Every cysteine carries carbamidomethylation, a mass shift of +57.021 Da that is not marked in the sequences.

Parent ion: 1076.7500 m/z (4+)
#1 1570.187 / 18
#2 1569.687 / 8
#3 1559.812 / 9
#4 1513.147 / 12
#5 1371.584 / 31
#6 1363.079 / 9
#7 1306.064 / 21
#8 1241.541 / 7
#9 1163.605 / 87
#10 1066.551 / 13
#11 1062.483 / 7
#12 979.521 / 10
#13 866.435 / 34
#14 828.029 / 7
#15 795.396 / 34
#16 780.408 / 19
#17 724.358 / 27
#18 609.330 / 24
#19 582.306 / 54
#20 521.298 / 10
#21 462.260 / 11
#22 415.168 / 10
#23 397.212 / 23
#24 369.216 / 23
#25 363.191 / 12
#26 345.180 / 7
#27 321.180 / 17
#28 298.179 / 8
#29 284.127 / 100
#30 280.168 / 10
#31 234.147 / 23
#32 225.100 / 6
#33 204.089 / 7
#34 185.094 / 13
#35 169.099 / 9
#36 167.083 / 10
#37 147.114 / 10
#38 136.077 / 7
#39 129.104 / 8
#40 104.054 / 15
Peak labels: 147.114 is y1 +K, 234.147 is y2 +S, 363.191 is y3 +E, 462.260 is y4 +V, 609.330 is y5 +F, 724.358 is y6 +D, 795.396 is y7 +A, 866.435 is y8 +A, 979.521 is y9 +L, 1066.551 is y10 +S, 1163.605 is y11 +P, 582.306 is y11^2, 1559.812 is y15, 780.408 is y15^2, 129.104 is y1-H2O, 345.180 is y3-H2O, 167.083 is int. PS-H2O, 169.099 is int. PA, 185.094 is int. PS, 225.100 is int. SH, 280.168 is int. LPS-H2O, 284.127 is int. PAD, 298.179 is int. LPS, 369.216 is int. PSLA, 397.212 is int. PADL, 415.168 is int. MPAD, 104.054 is imm(M)
Putative peptide: (carb)-ECCEKPLLEKSHCIAEVENDEMPADLPSLAADFVESK - 0.90
Elemental formula: C181H287N47O66S4 | Calculated mass: 4302.9429 Da | Share of listed intensity explained: 79% | Bonds covered: 12 of 36 | From protein: Albumin (ALB, P02768) | Precursor neutral mass: 4302.971 Da | Order taken from the database: E1-M22, P23-L26

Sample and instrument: The sample was sourced from Homo sapiens. Sample conditions: material: blood plasma; clinical group: obesity; extract: undepleted plasma digest. The digestion used trypsin. Fragmentation mode: HCD.